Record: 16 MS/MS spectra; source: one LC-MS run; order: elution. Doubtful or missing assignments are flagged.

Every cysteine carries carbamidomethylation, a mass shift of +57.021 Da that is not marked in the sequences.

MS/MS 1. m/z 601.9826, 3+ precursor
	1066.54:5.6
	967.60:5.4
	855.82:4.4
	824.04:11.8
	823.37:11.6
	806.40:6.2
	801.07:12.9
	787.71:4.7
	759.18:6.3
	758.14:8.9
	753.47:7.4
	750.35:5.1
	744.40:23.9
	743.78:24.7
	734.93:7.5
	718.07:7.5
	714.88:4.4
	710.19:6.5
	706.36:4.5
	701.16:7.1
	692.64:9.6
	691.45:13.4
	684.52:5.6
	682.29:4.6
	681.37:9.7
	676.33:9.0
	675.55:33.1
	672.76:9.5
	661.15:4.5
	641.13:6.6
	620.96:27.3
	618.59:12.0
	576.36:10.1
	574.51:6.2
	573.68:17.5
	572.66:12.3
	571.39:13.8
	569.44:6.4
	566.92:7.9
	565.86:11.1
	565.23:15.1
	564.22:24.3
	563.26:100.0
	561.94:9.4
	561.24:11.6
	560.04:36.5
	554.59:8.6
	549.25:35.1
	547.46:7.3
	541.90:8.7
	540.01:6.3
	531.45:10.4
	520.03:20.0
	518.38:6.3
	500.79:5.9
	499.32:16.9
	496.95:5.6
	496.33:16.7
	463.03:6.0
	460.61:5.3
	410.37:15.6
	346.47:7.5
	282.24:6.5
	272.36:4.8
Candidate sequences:
#1 SASAHNLSSEKKPGHPR as its M+1 isotope, 0.98
Ions assigned: 563.26 y5, 549.25 y15+++, 675.55 y12++, 620.96 b12++, 743.78 y13++, 564.22 y5 M+1, 520.03 y14+++, 496.33 y13+++, 410.37 y7++, 691.45 y6, 618.59 y11++, 823.37 y15++, 681.37 b7, 561.94 y10++, 282.24 y5++, 518.38 y9++, 750.35 b8-H2O, 272.36 y2, 682.29 b7 M+1

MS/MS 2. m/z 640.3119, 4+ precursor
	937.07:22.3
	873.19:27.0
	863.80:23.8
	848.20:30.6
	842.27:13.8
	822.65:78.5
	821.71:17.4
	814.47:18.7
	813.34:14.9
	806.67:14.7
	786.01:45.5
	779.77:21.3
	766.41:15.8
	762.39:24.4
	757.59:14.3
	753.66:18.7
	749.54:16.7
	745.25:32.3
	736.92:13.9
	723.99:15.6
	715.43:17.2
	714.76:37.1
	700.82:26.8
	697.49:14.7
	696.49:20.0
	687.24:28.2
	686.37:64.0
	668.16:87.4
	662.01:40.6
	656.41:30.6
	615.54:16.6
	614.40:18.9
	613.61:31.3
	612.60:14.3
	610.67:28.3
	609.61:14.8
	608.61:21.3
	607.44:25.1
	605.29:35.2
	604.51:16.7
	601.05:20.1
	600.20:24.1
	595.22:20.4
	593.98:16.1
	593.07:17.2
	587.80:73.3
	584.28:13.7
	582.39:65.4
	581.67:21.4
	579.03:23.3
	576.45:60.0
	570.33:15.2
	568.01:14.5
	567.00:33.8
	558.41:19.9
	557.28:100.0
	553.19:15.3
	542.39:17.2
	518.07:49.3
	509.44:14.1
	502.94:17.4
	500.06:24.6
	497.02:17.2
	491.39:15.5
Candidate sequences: unidentified

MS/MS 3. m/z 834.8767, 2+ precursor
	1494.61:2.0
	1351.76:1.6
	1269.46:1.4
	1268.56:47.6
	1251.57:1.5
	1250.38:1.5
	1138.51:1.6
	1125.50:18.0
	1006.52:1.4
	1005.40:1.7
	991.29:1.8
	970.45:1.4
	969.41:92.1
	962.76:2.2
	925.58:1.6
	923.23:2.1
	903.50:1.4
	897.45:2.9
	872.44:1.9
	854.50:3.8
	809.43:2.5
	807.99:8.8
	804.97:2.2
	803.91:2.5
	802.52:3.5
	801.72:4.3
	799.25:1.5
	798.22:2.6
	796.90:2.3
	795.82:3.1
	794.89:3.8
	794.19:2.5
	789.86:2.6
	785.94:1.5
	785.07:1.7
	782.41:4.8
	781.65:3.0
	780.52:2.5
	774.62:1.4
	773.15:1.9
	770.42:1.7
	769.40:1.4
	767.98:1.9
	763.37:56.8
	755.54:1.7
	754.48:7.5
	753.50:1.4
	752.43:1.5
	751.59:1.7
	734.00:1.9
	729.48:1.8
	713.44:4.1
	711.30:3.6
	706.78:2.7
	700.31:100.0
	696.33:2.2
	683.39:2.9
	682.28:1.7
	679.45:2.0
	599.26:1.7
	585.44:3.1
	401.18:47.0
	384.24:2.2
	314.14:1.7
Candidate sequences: no confident match

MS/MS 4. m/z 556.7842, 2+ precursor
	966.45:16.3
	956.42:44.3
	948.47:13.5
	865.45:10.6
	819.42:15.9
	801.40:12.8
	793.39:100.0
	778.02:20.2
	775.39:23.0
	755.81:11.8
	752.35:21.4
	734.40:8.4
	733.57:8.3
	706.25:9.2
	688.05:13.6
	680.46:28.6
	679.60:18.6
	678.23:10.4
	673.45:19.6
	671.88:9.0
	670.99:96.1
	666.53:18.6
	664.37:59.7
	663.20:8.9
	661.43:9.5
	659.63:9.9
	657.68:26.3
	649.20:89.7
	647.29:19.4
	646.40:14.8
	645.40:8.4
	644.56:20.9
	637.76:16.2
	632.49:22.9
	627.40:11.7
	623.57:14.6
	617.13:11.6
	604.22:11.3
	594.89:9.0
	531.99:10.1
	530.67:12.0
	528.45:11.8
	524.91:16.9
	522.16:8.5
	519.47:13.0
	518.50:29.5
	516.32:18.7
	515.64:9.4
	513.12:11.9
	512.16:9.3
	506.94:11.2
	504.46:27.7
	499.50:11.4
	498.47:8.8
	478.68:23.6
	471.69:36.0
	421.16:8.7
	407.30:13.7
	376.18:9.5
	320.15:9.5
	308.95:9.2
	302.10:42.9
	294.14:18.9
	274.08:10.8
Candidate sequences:
#1 (+27.99)-KYEQELFK, 0.85
#2 something unlisted, 0.15
Ions assigned: 793.39 y6, 664.37 y5, 956.42 y7, 302.10 b2-H2O, 478.68 y7++, 775.39 y6-H2O, 647.29 y5-NH3, 294.14 y2, 966.45 b7, 819.42 b6, 407.30 y3, 948.47 b7-H2O, 801.40 b6-H2O, 320.15 b2, 706.25 b5, 421.16 a3

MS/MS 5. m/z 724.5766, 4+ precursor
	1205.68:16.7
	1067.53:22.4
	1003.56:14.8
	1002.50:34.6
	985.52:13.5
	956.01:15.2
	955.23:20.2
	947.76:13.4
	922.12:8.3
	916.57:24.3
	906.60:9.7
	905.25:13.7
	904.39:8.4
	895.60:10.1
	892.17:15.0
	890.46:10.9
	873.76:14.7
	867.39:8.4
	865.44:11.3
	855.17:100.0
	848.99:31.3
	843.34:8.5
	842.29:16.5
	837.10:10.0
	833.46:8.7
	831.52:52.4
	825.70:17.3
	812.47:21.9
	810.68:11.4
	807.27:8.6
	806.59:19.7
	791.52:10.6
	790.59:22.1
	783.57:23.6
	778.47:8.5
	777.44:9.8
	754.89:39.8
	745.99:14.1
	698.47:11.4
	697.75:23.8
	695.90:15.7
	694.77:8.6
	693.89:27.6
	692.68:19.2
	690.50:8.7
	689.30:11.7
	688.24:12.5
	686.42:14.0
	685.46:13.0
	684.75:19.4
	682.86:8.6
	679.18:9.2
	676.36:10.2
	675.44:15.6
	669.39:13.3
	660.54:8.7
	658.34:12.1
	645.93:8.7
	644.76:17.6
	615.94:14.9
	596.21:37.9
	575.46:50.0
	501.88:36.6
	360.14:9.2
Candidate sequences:
#1 M(+15.99)GQAGSTISNSHAQ(+0.98)PFDFPDDSQNAKK, 0.50
#2 M(+15.99)GQAGSTISN(+0.98)SHAQPFDFPDDSQNAKK, 0.25
#3 M(+15.99)GQAGSTISNSHAQPFDFPDDSQN(+0.98)AKK, 0.10
#4 something unlisted, 0.15
Too few site-determining ions to place the modification firmly.
Ions assigned (first sequence): 855.17 y15++, 831.52 y23+++ or b9-H2O, 575.46 y10++, 754.89 y13++, 501.88 y9++, 1002.50 y9, 1067.53 y19++, 790.59 y7, 675.44 y6, 1003.56 y9 M+1, 985.52 y9-NH3, 947.76 b18++, 658.34 y6-NH3, 791.52 y7 M+1

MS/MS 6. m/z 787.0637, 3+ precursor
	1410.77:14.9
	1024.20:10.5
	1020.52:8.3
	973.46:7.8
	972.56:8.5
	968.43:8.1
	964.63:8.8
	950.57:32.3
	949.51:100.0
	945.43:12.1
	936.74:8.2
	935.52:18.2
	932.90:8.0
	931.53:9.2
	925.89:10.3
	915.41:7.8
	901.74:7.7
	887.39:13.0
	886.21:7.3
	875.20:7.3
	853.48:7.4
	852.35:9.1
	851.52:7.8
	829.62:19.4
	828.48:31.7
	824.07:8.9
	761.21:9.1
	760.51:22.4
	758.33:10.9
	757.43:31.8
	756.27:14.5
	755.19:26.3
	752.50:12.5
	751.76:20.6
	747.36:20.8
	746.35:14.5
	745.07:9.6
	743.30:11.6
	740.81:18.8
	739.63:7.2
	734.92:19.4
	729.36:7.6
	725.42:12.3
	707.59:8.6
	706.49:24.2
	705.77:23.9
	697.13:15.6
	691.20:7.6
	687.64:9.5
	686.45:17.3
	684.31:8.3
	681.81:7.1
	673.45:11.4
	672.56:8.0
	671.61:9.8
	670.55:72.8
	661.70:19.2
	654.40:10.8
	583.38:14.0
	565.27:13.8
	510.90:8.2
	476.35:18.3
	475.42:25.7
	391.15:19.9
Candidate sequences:
#1 (+27.99)-RGSFPLAASGPAQAAPAPPPEDAR, 0.55
#2 RGS(+27.99)FPLAASGPAQAAPAPPPEDAR, 0.30
#3 something unlisted, 0.15
Too few site-determining ions to place the modification firmly.
Ions assigned (first sequence): 949.51 y9, 670.55 b14++, 950.57 y9 M+1, 757.43 b7, 828.48 b8, 475.42 y9++, 829.62 b8 M+1, 935.52 b20++, 686.45 b6, 697.13 b15-H2O++, 1410.77 b15, 758.33 b7 M+1, 687.64 b6 M+1, 931.53 y9-H2O, 852.35 y8, 972.56 b10, 1020.52 y10, 684.31 y6, 510.90 y10++, 915.41 b9, 729.36 a7

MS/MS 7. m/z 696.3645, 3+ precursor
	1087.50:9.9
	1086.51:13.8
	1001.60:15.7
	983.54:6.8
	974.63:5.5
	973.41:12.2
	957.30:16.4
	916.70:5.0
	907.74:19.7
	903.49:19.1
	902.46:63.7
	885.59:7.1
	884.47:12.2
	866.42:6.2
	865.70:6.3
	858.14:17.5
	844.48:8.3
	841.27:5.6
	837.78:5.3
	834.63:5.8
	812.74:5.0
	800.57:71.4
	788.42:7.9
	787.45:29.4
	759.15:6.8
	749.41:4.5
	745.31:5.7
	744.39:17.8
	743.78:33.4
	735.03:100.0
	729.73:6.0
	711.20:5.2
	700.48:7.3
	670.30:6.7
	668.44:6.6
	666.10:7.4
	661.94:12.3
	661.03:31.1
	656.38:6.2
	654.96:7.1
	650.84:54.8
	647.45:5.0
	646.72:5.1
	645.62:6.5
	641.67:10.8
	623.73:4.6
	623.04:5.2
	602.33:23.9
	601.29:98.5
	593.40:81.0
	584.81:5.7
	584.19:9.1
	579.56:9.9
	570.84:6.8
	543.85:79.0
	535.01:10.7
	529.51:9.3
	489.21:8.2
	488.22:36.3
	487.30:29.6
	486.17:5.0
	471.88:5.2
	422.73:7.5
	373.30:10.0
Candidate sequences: none found

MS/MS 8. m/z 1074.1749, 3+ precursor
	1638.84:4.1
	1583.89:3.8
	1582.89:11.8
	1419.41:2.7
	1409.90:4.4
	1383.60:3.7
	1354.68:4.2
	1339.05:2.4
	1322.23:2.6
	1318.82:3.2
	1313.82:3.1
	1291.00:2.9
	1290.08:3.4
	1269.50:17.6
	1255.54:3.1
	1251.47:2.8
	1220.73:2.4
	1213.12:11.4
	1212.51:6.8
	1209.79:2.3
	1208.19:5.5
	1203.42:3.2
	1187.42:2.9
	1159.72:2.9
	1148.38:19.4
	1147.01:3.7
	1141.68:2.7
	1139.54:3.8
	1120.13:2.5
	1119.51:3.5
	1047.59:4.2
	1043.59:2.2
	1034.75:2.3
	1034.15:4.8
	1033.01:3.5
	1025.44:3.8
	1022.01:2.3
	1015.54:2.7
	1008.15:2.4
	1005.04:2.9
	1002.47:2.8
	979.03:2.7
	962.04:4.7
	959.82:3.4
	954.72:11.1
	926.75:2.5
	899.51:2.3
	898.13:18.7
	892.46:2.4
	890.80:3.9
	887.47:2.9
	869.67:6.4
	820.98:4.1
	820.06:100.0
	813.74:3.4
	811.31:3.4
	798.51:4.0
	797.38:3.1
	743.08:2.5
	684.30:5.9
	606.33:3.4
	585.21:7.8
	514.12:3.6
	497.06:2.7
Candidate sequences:
#1 (+27.99)-GGNQEAVIEGSGGELGVPGSWGLQDAACHLAR, 0.35
#2 something unlisted, 0.65
Ions assigned: 820.06 y15++, 1148.38 y23++, 898.13 y17++, 1269.50 y25++, 1582.89 b17, 954.72 y18++, 585.21 b6, 684.30 b7, 1034.15 b22++, 1047.59 y20++, 1638.84 y15, 798.51 y7, 1583.89 b17 M+1, 514.12 b5, 1318.82 y26++, 797.38 b8

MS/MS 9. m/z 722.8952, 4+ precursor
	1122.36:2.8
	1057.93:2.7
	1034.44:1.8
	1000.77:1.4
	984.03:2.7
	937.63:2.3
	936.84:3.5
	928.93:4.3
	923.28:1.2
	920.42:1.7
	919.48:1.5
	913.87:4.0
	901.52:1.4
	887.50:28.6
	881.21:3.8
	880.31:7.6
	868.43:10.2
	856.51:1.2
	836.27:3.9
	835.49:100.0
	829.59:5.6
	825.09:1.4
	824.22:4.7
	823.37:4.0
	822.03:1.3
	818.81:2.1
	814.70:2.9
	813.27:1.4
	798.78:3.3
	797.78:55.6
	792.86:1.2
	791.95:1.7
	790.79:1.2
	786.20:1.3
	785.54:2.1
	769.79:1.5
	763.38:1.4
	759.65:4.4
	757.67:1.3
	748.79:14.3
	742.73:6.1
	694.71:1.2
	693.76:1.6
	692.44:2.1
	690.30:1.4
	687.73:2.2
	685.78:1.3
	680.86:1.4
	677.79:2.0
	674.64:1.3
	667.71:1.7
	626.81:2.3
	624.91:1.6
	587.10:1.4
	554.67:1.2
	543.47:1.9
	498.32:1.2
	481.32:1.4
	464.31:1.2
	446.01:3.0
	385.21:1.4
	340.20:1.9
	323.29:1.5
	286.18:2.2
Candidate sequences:
#1 NNGVLFENQLLQIGLKSEFRQNLGR as its M+1 isotope, 0.98
Ions assigned: 835.49 y21+++, 797.78 y20+++, 887.50 y23+++, 748.79 y19+++, 868.43 y22+++, 759.65 y13++, 823.37 y14++, 936.84 y16++, 1122.36 y19++, 1057.93 y18++, 286.18 b3

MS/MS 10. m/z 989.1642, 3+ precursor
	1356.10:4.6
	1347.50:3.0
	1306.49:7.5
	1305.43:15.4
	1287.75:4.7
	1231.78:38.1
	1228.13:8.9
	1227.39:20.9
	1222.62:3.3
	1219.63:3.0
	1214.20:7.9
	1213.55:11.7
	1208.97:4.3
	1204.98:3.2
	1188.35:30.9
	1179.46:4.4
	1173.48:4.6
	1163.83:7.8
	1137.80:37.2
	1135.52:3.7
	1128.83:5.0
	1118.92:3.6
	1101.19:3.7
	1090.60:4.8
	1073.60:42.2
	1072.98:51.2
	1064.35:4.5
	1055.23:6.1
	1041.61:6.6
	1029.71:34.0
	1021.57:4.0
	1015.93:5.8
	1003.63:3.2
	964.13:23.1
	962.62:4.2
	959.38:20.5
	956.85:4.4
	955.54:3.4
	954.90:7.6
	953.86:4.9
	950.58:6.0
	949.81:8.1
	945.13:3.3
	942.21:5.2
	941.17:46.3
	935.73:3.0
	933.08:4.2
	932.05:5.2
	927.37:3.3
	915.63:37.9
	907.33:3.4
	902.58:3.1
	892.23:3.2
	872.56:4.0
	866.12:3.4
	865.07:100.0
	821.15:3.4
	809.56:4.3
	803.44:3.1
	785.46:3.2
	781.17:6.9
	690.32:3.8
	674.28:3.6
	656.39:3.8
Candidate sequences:
#1 AAITFSTESLS(+27.99)TPAPQVFLQATREESR, 0.30
#2 something unlisted, 0.70
Ions assigned: 865.07 y15++, 1072.98 y19++, 1231.78 y22++, 915.63 y16++, 1137.80 y20++, 1029.71 y18++, 1188.35 y21++, 964.13 y17-H2O++, 959.38 y8-NH3, 1305.43 y23++, 1021.57 b10, 803.44 b8-H2O

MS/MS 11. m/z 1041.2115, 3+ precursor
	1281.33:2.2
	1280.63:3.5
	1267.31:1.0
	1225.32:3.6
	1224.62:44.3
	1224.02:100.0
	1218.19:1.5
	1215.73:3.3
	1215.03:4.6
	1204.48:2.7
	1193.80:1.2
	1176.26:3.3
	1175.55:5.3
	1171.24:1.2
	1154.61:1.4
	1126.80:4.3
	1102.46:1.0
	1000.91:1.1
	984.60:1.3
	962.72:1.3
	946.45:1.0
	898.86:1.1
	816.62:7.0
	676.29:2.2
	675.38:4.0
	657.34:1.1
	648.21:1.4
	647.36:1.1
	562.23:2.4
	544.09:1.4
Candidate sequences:
#1 GLDFEIPPPSPPLN(+0.98)LHELSGPAEGTPLTPK, 0.40
#2 GLDFEIPPPSPPLNLHELSGPAEGTPLTPK as its M+1 isotope, 0.10
#3 something unlisted, 0.50
Deamidation and a 13C precursor both add about 1 Da.
Ions assigned (first sequence): 1224.02 y24++, 816.62 y24+++, 1175.55 y23++, 675.38 b6, 1280.63 y25++, 562.23 b5, 676.29 b6 M+1

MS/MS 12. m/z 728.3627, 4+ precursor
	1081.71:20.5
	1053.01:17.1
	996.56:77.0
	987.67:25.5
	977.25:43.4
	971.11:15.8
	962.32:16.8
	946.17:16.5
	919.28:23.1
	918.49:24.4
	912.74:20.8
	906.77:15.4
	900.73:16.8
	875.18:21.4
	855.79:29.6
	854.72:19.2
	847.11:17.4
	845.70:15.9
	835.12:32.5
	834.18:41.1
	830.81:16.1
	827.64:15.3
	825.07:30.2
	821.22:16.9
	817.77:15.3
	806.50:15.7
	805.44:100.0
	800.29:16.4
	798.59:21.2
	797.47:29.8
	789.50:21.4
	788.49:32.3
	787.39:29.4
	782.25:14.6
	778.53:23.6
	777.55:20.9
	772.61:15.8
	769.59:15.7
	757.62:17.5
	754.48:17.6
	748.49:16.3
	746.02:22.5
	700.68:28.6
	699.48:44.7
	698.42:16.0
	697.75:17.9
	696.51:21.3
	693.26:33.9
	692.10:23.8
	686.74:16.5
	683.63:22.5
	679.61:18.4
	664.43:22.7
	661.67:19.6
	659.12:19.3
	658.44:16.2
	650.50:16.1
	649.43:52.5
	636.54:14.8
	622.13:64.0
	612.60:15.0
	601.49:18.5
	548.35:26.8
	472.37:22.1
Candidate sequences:
#1 TSVSQAAAAAESEEDFLRQLGVTEMLR as its M+1 isotope, 0.99
Ions assigned: 805.44 y7, 996.56 b19++, 649.43 y5, 787.39 b9, 548.35 y4, 987.67 b11 or b19-H2O++, 918.49 y8 or y15++, 1081.71 b21++, 1053.01 b20++ or y18-H2O++, 962.32 y16++, 748.49 y6, 650.50 y5 M+1, 698.42 b8-H2O, 806.50 y7 M+1

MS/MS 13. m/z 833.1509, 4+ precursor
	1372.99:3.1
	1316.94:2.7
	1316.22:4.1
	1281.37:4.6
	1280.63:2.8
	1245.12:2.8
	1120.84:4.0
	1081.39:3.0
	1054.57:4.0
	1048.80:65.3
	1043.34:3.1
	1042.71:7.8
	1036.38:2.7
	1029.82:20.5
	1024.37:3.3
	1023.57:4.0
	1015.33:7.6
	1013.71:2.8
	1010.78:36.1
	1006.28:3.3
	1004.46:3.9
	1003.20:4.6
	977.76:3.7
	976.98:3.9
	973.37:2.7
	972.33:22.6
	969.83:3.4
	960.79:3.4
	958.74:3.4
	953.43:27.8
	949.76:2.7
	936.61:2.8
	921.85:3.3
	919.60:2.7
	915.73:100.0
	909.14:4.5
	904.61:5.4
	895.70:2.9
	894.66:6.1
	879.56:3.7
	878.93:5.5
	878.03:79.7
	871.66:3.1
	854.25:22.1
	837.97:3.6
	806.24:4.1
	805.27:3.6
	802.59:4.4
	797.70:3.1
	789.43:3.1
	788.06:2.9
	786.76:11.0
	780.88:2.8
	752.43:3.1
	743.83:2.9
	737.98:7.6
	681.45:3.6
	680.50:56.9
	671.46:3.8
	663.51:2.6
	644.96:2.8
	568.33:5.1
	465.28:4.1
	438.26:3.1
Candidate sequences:
#1 GEGGN(+0.98)GLLAAMEEAIKIAEDPSRDGPSPTSGSSK, 0.85
#2 something unlisted, 0.15
Ions assigned: 915.73 y27+++, 878.03 y26+++, 1048.80 y32+++, 680.50 y14++, 1010.78 y30+++, 953.43 y28+++, 972.33 b11 or y29+++, 854.25 y25+++, 1029.82 y31+++, 786.76 y23+++, 894.66 y18++, 904.61 y10, 568.33 b7-H2O, 465.28 y5, 1316.22 y26++, 837.97 y17++, 958.74 y19++, 752.43 b9-H2O, 1280.63 y25++, 1245.12 y24++, 663.51 y7

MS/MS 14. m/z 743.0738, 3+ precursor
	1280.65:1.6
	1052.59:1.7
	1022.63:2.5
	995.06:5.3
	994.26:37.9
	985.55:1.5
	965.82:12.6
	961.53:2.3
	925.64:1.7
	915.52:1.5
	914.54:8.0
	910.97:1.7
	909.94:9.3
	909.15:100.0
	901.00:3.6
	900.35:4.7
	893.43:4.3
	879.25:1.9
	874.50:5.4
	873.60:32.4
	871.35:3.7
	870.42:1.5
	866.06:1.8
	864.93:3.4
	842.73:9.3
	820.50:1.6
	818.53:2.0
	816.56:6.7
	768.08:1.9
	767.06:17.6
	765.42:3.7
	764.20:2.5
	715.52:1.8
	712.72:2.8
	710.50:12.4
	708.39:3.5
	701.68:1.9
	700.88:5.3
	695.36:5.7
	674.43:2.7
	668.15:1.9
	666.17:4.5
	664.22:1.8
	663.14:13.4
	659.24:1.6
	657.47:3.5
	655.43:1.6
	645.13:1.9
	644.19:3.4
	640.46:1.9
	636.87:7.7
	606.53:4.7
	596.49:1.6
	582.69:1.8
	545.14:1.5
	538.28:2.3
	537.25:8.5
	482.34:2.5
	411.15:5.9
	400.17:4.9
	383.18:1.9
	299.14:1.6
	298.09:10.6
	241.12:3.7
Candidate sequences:
#1 (+27.99)-VLGIANVLFHLEQVEHPQR, 0.85
#2 something unlisted, 0.15
Ions assigned: 909.15 y15++, 994.26 y17++, 873.60 y14++, 767.06 y12++, 663.14 y17+++, 965.82 y16++, 710.50 y11++, 298.09 b3, 537.25 y4, 914.54 b16++, 636.87 y10++, 816.56 y13++, 411.15 b4, 695.36 b7, 400.17 y3, 666.17 y5, 893.43 y7, 765.42 y6, 241.12 b2, 482.34 b5, 538.28 y4 M+1

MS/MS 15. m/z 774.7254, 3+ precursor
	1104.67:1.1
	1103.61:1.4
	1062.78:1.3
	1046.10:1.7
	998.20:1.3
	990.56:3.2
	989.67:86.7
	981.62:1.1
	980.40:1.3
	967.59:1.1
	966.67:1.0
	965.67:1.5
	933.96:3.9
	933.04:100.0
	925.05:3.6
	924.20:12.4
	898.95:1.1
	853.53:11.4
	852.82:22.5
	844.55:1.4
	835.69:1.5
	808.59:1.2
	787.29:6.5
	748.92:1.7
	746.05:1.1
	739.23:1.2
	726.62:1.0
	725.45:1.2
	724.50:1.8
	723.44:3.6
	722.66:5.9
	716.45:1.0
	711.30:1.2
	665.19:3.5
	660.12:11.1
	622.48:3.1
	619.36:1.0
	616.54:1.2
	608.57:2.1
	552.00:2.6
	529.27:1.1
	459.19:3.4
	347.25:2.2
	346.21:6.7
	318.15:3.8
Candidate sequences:
#1 (+27.99)-FGIICMEDLIHEIYTVGKR, 0.85
#2 something unlisted, 0.15
Ions assigned: 852.82 y14++, 660.12 y16+++, 346.21 b3, 787.29 y13++, 722.66 y12++, 318.15 a3, 665.19 y11++, 552.00 y9++, 608.57 y10++

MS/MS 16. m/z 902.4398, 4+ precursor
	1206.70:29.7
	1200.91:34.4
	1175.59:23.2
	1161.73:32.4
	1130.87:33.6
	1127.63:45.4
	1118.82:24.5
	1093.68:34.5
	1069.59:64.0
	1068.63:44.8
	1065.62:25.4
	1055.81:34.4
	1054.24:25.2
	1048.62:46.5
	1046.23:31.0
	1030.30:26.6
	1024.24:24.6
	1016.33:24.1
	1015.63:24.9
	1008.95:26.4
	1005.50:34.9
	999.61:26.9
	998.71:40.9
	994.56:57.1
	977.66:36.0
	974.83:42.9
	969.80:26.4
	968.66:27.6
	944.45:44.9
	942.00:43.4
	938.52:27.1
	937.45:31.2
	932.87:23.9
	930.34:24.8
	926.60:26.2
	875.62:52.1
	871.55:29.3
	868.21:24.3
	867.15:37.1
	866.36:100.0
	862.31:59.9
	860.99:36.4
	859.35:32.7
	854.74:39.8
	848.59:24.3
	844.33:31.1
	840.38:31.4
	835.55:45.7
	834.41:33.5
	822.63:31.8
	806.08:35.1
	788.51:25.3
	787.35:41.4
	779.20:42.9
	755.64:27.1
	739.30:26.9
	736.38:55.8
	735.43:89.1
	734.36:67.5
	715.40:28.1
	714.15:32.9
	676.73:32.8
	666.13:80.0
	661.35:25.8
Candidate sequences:
#1 LSSANTSYLMGNLEEISSFQQVLVQSLEECTK as its M+1 isotope, 0.90
Ions assigned: 866.36 y7, 666.13 y5, 862.31 b16++, 994.56 y8, 1127.63 y19++, 942.00 y16++, 779.20 y6, 998.71 y17++, 1093.68 y9, 1200.91 b22++, 937.45 b9, 1206.70 y10, 661.35 b7

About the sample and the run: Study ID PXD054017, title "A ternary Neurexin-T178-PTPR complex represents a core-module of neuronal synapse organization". Species in the dataset: Mus musculus and Rattus norvegicus. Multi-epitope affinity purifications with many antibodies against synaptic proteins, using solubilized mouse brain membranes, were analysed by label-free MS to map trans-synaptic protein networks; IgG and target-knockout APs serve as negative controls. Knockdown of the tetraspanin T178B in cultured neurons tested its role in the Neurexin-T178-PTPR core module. The sample: material: brain membrane fraction; treatment: affinity purification with anti-GBRG2; method: Orbitrap Elite, CID top10. Proteins were digested with trypsin. Fragment tolerance: 0.5 m/z.